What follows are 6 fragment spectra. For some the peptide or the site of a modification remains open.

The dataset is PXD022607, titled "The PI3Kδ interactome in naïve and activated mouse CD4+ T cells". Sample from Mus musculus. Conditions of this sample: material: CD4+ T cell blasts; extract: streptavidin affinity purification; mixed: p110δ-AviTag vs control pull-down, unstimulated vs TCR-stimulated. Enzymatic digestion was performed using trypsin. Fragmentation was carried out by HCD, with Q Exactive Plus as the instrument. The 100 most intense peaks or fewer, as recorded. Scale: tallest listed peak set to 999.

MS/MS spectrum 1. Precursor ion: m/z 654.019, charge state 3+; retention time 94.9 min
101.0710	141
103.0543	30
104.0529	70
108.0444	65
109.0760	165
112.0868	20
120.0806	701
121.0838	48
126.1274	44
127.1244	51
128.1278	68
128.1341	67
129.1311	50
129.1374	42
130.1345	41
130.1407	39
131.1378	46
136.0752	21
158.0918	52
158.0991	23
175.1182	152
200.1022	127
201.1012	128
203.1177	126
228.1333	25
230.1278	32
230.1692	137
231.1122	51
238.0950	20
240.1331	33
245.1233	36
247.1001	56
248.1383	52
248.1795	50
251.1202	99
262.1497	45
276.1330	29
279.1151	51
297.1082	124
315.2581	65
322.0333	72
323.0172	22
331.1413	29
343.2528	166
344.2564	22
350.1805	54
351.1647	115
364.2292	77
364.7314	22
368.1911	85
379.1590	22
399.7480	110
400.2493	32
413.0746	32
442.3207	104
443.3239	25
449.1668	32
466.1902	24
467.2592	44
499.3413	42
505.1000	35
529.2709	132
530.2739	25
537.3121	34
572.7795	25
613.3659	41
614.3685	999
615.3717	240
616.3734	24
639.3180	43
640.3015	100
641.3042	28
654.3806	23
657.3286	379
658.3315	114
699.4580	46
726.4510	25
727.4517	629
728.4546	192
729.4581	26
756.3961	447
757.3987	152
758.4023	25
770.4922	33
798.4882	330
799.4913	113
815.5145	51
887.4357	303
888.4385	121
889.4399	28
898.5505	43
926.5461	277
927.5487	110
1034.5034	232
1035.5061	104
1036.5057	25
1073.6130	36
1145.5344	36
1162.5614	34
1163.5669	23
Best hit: (tmt)-IVGDLAQFMVQN(-nh3)GLSR
Chance of being right: 0.70
Close rivals: none close
Peak annotations:
  175.1182 y1
  262.1497 y2
  529.2709 y5
  657.3286 y6
  756.3961 y7
  887.4357 y8
  1034.5034 y9
  1162.5614 y10
  343.2528 b1
  442.3207 b2
  499.3413 b3
  614.3685 b4
  727.4517 b5
  798.4882 b6
  926.5461 b7
  1073.6130 b8
  158.0918 y1-NH3
  245.1233 y2-NH3
  639.3180 y6-H2O
  640.3015 y6-NH3
  1145.5344 y10-NH3
  572.7795 y10-H2O++
  315.2581 a1
  699.4580 a5
  770.4922 a6
  898.5505 a7
  200.1022 int. AQ
  228.1333 int. VQ
  248.1383 int. QF-CO
  251.1202 int. FM-CO
  276.1330 int. QF
  279.1151 int. FM
  101.0710 immonium Q
  104.0529 immonium M
  112.0868 immonium R-NH3
  120.0806 immonium F
  230.1692 tag ion
  126.1274 reporter ion
  127.1244 reporter ion
  128.1278 reporter ion
  128.1341 reporter ion
  129.1311 reporter ion
  129.1374 reporter ion
  130.1345 reporter ion
  130.1407 reporter ion
  131.1378 reporter ion
  121.0838 immonium F isotope
  344.2564 b1 isotope
  443.3239 b2 isotope
  530.2739 y5 isotope
  615.3717 b4 isotope
  616.3734 b4 2nd isotope
  641.3042 y6-NH3 isotope
  658.3315 y6 isotope
  728.4546 b5 isotope
  729.4581 b5 2nd isotope
  757.3987 y7 isotope
  758.4023 y7 2nd isotope
  799.4913 b6 isotope
  888.4385 y8 isotope
  889.4399 y8 2nd isotope
  927.5487 b7 isotope
  1035.5061 y9 isotope
  1036.5057 y9 2nd isotope
  1163.5669 y10 isotope

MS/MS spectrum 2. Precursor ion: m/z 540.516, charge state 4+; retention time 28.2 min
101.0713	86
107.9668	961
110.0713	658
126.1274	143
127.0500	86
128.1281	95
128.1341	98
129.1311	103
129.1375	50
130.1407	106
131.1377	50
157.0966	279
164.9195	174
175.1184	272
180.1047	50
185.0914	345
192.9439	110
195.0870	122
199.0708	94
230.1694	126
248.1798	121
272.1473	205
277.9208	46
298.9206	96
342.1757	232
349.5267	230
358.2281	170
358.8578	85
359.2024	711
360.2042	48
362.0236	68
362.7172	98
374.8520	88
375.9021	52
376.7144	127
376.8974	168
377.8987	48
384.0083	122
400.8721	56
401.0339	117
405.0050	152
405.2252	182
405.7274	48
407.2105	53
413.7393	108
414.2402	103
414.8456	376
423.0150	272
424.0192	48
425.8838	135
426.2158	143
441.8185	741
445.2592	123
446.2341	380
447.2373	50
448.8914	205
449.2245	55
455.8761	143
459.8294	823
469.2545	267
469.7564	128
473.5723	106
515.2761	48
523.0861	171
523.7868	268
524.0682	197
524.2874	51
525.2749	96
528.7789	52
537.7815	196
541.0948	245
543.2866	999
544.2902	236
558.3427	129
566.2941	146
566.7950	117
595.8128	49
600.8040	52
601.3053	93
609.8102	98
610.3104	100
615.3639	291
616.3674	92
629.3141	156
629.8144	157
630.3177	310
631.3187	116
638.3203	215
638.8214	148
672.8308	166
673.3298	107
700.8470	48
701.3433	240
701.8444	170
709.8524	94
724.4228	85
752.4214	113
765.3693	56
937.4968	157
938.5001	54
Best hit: (tmt)-QSLGHGQHGSGS(-h2o)GQSPSPSR
Chance of being right: 0.45
Close rivals: (tmt)-QSLGHGQHGS(-h2o)GSGQSPSPSR 0.40
The site of the modification is ambiguous.
Peak annotations (top candidate):
  175.1184 y1
  359.2024 y3
  180.1047 y3++
  446.2341 y4
  543.2866 y5
  272.1473 y5++
  630.3177 y6
  358.2281 b1
  445.2592 b2
  558.3427 b3
  615.3639 b4
  752.4214 b5
  376.7144 b5++
  405.2252 b6++
  937.4968 b7
  469.2545 b7++
  537.7815 b8++
  358.8578 b8+++
  566.2941 b9++
  609.8102 b10++
  638.3203 b11++
  425.8838 b11+++
  672.8308 b12++
  448.8914 b12+++
  701.3433 b13++
  765.3693 b14++
  342.1757 y3-NH3
  525.2749 y5-H2O
  528.7789 b8-H2O++
  600.8040 b10-H2O++
  629.3141 b11-H2O++
  724.4228 a5
  127.0500 int. GS(-h2o)
  157.0966 int. SP-CO
  185.0914 int. SP
  195.0870 int. GH
  101.0713 immonium Q
  110.0713 immonium H
  230.1694 tag ion
  126.1274 reporter ion
  128.1281 reporter ion
  128.1341 reporter ion
  129.1311 reporter ion
  129.1375 reporter ion
  130.1407 reporter ion
  131.1377 reporter ion
  360.2042 y3 isotope
  405.7274 b6++ isotope
  426.2158 b11+++ isotope
  447.2373 y4 isotope
  449.2245 b12+++ isotope
  469.7564 b7++ isotope
  544.2902 y5 isotope
  566.7950 b9++ isotope
  610.3104 b10++ isotope
  616.3674 b4 isotope
  629.8144 b11-H2O++ isotope
  631.3187 y6 isotope
  638.8214 b11++ isotope
  673.3298 b12++ isotope
  701.8444 b13++ isotope
  938.5001 b7 isotope

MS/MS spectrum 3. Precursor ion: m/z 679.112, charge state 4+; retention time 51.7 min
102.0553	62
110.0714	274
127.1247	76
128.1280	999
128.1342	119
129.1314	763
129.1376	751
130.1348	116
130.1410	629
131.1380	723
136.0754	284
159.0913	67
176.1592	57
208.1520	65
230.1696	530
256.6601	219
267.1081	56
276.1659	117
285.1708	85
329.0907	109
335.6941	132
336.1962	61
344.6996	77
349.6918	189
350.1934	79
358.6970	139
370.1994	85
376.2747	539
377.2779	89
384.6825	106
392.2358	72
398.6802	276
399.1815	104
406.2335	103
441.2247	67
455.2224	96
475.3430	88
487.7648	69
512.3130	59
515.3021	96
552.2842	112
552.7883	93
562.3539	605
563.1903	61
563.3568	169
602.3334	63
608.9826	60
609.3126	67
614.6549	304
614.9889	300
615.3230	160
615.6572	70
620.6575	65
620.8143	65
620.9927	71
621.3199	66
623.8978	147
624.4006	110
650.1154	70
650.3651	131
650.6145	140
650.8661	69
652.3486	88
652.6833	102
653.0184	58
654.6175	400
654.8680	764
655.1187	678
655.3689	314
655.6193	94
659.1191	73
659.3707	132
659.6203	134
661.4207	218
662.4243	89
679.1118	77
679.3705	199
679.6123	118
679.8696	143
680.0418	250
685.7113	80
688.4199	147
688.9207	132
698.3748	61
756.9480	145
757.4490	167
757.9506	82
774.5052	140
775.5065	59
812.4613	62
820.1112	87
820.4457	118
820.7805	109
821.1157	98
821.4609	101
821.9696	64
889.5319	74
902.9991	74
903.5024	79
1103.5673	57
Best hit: (tmt)-RGS(ph)GELYEHEK(tmt)DLVWK(tmt)
Chance of being right: 0.98
Close rivals: none close
Peak annotations:
  376.2747 y1
  562.3539 y2
  661.4207 y3
  774.5052 y4
  889.5319 y5
  623.8978 y6++
  688.4199 y7++
  756.9480 y8++
  902.9991 y10++
  602.3334 y10+++
  398.6802 b5++
  455.2224 b6++
  812.4613 y9-H2O++
  512.3130 b3-H3PO4
  256.6601 b3-H3PO4++
  285.1708 b4-H3PO4++
  698.3748 b5-H3PO4
  349.6918 b5-H3PO4++
  406.2335 b6-H3PO4++
  487.7648 b7-H3PO4++
  1103.5673 b8-H3PO4
  552.2842 b8-H3PO4++
  620.8143 b9-H3PO4++
  654.6175 parent-H3PO4++++
  679.1118 parent++++
  267.1081 int. EH
  102.0553 immonium E
  110.0714 immonium H
  136.0754 immonium Y
  159.0913 immonium W
  230.1696 tag ion
  127.1247 reporter ion
  128.1280 reporter ion
  128.1342 reporter ion
  129.1314 reporter ion
  129.1376 reporter ion
  130.1348 reporter ion
  130.1410 reporter ion
  131.1380 reporter ion
  350.1934 b5-H3PO4++ isotope
  377.2779 y1 isotope
  399.1815 b5++ isotope
  552.7883 b8-H3PO4++ isotope
  563.3568 y2 isotope
  621.3199 b9-H3PO4++ isotope
  624.4006 y6++ isotope
  654.8680 parent-H3PO4++++ isotope
  655.1187 parent-H3PO4++++ 2nd isotope
  655.3689 parent-H3PO4++++ 3rd isotope
  662.4243 y3 isotope
  688.9207 y7++ isotope
  757.4490 y8++ isotope
  757.9506 y8++ 2nd isotope
  775.5065 y4 isotope
  903.5024 y10++ isotope

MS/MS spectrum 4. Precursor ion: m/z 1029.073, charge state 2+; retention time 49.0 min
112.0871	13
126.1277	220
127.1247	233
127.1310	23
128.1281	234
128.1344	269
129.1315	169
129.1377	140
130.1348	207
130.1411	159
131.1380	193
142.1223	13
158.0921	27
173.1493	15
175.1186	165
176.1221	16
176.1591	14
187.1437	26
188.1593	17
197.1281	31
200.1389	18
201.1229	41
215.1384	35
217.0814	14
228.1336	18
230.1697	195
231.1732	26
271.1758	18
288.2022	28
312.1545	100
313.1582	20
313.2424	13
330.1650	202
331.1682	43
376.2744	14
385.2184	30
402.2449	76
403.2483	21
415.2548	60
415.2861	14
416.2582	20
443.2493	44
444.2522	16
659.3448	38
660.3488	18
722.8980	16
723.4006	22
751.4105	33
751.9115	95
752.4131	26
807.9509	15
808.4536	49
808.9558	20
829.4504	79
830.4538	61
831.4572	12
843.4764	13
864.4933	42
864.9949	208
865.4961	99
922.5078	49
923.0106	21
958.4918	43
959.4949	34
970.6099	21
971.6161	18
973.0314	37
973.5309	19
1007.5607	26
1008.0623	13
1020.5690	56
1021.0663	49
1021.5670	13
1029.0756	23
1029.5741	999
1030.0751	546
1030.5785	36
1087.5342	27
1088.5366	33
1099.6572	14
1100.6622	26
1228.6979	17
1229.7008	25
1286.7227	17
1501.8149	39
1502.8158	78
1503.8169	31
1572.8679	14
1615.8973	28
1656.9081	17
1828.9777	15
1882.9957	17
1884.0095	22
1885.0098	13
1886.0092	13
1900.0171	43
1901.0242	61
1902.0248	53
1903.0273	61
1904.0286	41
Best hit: ITDIIGK(tmt)EEGLGAENLR
Chance of being right: 0.99
Close rivals: none close
Peak annotations:
  175.1186 y1
  288.2022 y2
  402.2449 y3
  659.3448 y6
  829.4504 y8
  958.4918 y9
  1087.5342 y10
  722.8980 y11++
  1501.8149 y12
  751.4105 y12++
  807.9509 y13++
  864.4933 y14++
  215.1384 b2
  330.1650 b3
  443.2493 b4
  970.6099 b7
  1099.6572 b8
  1228.6979 b9
  158.0921 y1-NH3
  271.1758 y2-NH3
  385.2184 y3-NH3
  197.1281 b2-H2O
  312.1545 b3-H2O
  187.1437 a2
  415.2548 a4
  1020.5690 parent-NH3++
  1029.0756 parent++
  200.1389 int. NL-CO
  217.0814 int. TD
  228.1336 int. NL
  415.2861 int. GK(tmt)
  112.0871 immonium R-NH3
  230.1697 tag ion
  126.1277 reporter ion
  127.1247 reporter ion
  127.1310 reporter ion
  128.1281 reporter ion
  128.1344 reporter ion
  129.1315 reporter ion
  129.1377 reporter ion
  130.1348 reporter ion
  130.1411 reporter ion
  131.1380 reporter ion
  176.1221 y1 isotope
  231.1732 tag ion isotope
  313.1582 b3-H2O isotope
  331.1682 b3 isotope
  403.2483 y3 isotope
  416.2582 a4 isotope
  444.2522 b4 isotope
  660.3488 y6 isotope
  723.4006 y11++ isotope
  830.4538 y8 isotope
  831.4572 y8 2nd isotope
  959.4949 y9 isotope
  971.6161 b7 isotope
  1021.0663 parent-NH3++ isotope
  1021.5670 parent-NH3++ 2nd isotope
  1088.5366 y10 isotope
  1229.7008 b9 isotope

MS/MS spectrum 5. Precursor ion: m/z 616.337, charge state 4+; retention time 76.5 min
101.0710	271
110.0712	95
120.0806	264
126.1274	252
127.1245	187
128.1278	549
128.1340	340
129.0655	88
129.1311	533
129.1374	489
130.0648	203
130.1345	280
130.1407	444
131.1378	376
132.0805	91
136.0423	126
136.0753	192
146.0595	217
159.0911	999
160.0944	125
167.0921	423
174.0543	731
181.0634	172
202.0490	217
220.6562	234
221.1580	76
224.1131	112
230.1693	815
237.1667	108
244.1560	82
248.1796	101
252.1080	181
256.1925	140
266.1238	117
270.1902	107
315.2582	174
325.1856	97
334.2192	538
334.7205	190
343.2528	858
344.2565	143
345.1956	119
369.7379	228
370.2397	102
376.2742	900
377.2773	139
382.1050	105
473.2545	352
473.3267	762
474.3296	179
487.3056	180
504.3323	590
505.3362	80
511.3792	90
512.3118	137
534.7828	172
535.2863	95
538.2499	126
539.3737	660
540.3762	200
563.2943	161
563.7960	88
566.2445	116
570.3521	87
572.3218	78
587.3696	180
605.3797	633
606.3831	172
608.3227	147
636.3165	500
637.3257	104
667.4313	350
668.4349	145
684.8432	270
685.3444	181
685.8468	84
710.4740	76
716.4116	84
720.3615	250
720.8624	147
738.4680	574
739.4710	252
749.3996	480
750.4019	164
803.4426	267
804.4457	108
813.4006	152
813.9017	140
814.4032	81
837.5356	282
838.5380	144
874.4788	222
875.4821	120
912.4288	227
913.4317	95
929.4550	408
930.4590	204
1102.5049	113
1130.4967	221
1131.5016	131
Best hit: (tmt)-IPVQAVWAGWGH(cam)ASENPK(tmt)
Chance of being right: 0.90
Close rivals: none close
Peak annotations:
  376.2742 y1
  473.3267 y2
  237.1667 y2++
  587.3696 y3
  716.4116 y4
  803.4426 y5
  874.4788 y6
  534.7828 y7++
  563.2943 y8++
  684.8432 y10++
  720.3615 y11++
  813.4006 y12++
  343.2528 b1
  539.3737 b3
  667.4313 b4
  738.4680 b5
  837.5356 b6
  315.2582 a1
  511.3792 a3
  710.4740 a5
  325.1856 int. PVQ
  101.0710 immonium Q
  110.0712 immonium H
  159.0911 immonium W
  230.1693 tag ion
  126.1274 reporter ion
  127.1245 reporter ion
  128.1278 reporter ion
  128.1340 reporter ion
  129.1311 reporter ion
  129.1374 reporter ion
  130.1345 reporter ion
  130.1407 reporter ion
  131.1378 reporter ion
  160.0944 immonium W isotope
  344.2565 b1 isotope
  377.2773 y1 isotope
  474.3296 y2 isotope
  535.2863 y7++ isotope
  540.3762 b3 isotope
  563.7960 y8++ isotope
  668.4349 b4 isotope
  685.3444 y10++ isotope
  685.8468 y10++ 2nd isotope
  720.8624 y11++ isotope
  739.4710 b5 isotope
  804.4457 y5 isotope
  813.9017 y12++ isotope
  814.4032 y12++ 2nd isotope
  838.5380 b6 isotope
  875.4821 y6 isotope

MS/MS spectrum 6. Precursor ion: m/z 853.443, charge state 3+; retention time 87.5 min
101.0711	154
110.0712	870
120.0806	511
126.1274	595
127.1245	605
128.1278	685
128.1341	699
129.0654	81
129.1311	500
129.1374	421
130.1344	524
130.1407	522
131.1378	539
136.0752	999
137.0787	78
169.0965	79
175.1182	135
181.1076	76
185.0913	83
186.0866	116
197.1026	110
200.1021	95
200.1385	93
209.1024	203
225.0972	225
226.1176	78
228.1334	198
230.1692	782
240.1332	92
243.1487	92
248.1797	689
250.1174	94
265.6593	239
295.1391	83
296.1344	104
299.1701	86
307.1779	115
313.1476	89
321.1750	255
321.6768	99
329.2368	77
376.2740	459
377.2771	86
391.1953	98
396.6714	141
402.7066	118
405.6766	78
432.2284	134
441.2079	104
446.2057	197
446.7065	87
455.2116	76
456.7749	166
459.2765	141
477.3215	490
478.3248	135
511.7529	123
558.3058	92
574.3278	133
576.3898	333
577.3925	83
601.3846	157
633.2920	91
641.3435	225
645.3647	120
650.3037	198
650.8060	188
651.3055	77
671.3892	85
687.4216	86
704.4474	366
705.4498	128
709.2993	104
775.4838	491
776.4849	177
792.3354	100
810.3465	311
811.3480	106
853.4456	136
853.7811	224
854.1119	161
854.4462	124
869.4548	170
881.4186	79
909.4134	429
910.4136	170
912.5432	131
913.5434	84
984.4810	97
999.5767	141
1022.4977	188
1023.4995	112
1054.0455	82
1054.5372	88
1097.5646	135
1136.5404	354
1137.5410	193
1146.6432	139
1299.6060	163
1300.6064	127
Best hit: (tmt)-SDM(diox)NTVLNYIFSHAQVTK(tmt)
Chance of being right: 0.90
Close rivals: none close
Peak annotations:
  376.2740 y1
  477.3215 y2
  576.3898 y3
  704.4474 y4
  775.4838 y5
  912.5432 y6
  456.7749 y6++
  999.5767 y7
  1146.6432 y8
  432.2284 b2
  709.2993 b4
  810.3465 b5
  909.4134 b6
  1022.4977 b7
  1136.5404 b8
  1299.6060 b9
  687.4216 y4-NH3
  792.3354 b5-H2O
  881.4186 a6
  853.4456 parent+++
  181.1076 int. HA-CO
  197.1026 int. SH-CO
  200.1021 int. AQ
  200.1385 int. LN-CO
  209.1024 int. HA
  225.0972 int. SH
  228.1334 int. LN
  296.1344 int. SHA
  299.1701 int. AQV
  391.1953 int. LNY
  101.0711 immonium Q
  110.0712 immonium H
  120.0806 immonium F
  136.0752 immonium Y
  230.1692 tag ion
  126.1274 reporter ion
  127.1245 reporter ion
  128.1278 reporter ion
  128.1341 reporter ion
  129.1311 reporter ion
  129.1374 reporter ion
  130.1344 reporter ion
  130.1407 reporter ion
  131.1378 reporter ion
  137.0787 immonium Y isotope
  377.2771 y1 isotope
  478.3248 y2 isotope
  577.3925 y3 isotope
  705.4498 y4 isotope
  776.4849 y5 isotope
  811.3480 b5 isotope
  853.7811 parent+++ isotope
  854.1119 parent+++ 2nd isotope
  854.4462 parent+++ 3rd isotope
  910.4136 b6 isotope
  913.5434 y6 isotope
  1023.4995 b7 isotope
  1137.5410 b8 isotope
  1300.6064 b9 isotope